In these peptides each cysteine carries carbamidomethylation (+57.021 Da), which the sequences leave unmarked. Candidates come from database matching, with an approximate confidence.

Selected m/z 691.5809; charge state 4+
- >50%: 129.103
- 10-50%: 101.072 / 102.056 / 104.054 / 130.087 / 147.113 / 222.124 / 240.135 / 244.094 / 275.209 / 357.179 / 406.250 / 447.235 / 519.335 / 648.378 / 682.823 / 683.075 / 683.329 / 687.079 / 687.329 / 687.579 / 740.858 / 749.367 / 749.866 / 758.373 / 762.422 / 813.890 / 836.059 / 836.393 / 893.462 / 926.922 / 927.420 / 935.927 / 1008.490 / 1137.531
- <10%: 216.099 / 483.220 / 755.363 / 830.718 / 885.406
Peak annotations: y1 = 147.113, y2 = 275.209, y3 = 406.250, y4 = 519.335, y5 = 648.378, y6 = 762.422, y7 = 893.462, y7(2+) = 447.235, y8 = 1008.490, y9 = 1137.531, y20(3+) = 836.059, b12(2+) = 749.866, b13(2+) = 813.890, b15(2+) = 935.927, y1-18 = 129.103, y1-17 = 130.087, b2-18 = 240.135, b4-18 = 483.220, b12-18(2+) = 740.858, b15-18(2+) = 926.922, b15-17(2+) = 927.420, a1 = 102.056, parent-18(4+) = 687.079, parent-17(4+) = 687.329, NE-28 internal = 216.099, NE internal = 244.094, NEI internal = 357.179, imm(Q) = 101.072, imm(M) = 104.054, parent-17(4+) isotope = 687.579, y20(3+) isotope = 836.393
Interpretation: EKNEIQNRLEEDQEDMNELMKK
Estimated confidence: 0.99
Intensity explained: 86%
From protein: Unconventional myosin-XVIIIa (MYO18A, Q92614)
Position in protein: 1740-1761

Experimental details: The sample comes from Homo sapiens. Enzyme used for proteolysis: trypsin. The fragments were produced by HCD.